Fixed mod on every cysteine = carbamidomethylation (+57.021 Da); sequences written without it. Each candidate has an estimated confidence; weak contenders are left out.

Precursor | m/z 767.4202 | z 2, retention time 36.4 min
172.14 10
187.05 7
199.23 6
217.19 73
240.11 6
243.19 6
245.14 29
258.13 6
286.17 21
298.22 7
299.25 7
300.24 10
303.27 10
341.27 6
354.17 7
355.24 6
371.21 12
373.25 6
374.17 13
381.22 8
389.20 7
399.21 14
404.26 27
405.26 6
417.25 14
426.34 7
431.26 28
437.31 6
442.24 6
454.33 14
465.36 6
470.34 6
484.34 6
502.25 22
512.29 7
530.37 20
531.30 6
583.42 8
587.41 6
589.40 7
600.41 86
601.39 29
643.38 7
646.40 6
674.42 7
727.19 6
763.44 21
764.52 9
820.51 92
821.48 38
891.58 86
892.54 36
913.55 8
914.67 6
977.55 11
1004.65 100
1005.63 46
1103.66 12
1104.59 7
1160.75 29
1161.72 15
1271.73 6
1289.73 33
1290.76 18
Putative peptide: MIEGVLAGYPVTGVK - very strong
Calculated mass: 1532.8273 Da
Error: -0.9 ppm
Share of listed intensity explained: 80%
Bond coverage: 10 of 14
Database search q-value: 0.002
Peptide ends: one end was not made by the enzyme
Order taken from the database: M1-I2, P10-V11, G13-K15
Ion assignments:
303.27	y3
404.26	y4
600.41	y6
763.44	y7
820.51	y8
891.58	y9
1004.65	y10
1103.66	y11
1160.75	y12
1289.73	y13
245.14	b2
374.17	b3
431.26	b4
530.37	b5
643.38	b6
286.17	y3-NH3
583.42	y6-NH3
373.25	y7-H2O²⁺
437.31	y9-H2O²⁺
1271.73	y13-H2O
512.29	b5-H2O
217.19	a2
502.25	a5
405.26	y4 M+1
531.30	b5 M+1
601.39	y6 M+1
764.52	y7 M+1
821.48	y8 M+1
892.54	y9 M+1
1005.63	y10 M+1
1104.59	y11 M+1
1161.72	y12 M+1
1290.76	y13 M+1

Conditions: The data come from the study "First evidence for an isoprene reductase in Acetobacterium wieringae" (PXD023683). Recorded for this sample: organism: enrichment culture (Acetobacterium wieringae and Comamonas sp.); material: cells; medium: H2/bicarbonate minimal medium; treatment: isoprene; time: 10 days. Digestion was done with trypsin. Acquisition details: instrument Orbitrap Fusion Lumos, fragmentation HCD. Fragment tolerance: 0.5 m/z.